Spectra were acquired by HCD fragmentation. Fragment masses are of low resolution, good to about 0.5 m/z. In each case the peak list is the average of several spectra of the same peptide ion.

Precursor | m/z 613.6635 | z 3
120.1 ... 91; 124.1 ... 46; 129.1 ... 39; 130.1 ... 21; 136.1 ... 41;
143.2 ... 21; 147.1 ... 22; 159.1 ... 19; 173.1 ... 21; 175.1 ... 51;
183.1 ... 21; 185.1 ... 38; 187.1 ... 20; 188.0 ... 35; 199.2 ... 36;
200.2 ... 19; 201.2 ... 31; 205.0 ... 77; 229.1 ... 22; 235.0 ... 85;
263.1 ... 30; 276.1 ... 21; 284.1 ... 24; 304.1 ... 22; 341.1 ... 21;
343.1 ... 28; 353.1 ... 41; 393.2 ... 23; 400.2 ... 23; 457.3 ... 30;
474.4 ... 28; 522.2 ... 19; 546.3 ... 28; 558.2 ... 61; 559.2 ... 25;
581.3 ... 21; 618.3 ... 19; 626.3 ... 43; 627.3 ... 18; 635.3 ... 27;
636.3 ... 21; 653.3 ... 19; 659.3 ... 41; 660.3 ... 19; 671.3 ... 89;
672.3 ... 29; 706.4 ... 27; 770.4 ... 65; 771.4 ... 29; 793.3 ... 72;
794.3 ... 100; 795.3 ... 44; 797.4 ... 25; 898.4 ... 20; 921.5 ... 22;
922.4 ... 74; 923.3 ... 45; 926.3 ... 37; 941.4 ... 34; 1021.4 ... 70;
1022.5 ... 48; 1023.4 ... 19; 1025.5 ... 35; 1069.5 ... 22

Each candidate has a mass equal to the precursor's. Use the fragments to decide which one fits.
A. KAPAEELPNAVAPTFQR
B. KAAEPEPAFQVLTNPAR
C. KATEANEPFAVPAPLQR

B.

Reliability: 0.99
Fragment ions:
120.1: immonium F
136.1: b3 2+
175.1: y1
183.1: b2-NH3
229.1: y2-NH3 or y4 2+
343.1: y3
400.2: b4
457.3: y4
558.2: y5
559.2: y5 isotope
626.3: b6
627.3: b6 isotope
653.3: y6-H2O
671.3: y6
672.3: y6 isotope
706.4: b7-NH3
770.4: y7
771.4: y7 isotope
794.3: b8
795.3: b8 isotope
797.4: b15 2+
898.4: y8
941.4: b9
1069.5: b10